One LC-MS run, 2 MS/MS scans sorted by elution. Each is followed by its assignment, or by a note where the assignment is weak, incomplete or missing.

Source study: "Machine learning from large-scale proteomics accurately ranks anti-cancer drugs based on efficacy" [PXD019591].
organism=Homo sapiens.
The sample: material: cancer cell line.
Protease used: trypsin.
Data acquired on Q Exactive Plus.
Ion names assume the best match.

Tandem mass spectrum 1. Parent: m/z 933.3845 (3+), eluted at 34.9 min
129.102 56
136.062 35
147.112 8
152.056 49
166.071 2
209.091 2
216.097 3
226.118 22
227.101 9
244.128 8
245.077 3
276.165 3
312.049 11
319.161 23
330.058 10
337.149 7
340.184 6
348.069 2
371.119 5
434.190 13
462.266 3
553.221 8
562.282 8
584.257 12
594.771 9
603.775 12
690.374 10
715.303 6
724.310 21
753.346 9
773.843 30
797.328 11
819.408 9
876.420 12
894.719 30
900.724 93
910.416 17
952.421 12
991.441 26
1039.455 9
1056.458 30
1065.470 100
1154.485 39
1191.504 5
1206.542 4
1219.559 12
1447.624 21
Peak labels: no assignments
Proposed sequence: no peptide assigned

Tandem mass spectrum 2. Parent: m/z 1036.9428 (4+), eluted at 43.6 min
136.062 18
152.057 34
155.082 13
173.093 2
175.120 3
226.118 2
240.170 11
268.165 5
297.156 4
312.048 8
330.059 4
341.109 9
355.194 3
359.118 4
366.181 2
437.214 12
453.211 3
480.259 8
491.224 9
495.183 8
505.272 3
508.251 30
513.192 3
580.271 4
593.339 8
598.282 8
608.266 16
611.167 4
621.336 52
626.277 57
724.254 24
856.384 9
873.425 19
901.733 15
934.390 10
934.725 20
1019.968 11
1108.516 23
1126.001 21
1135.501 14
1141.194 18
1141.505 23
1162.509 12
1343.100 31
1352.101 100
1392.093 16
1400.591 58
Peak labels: no assignments
Proposed sequence: unidentified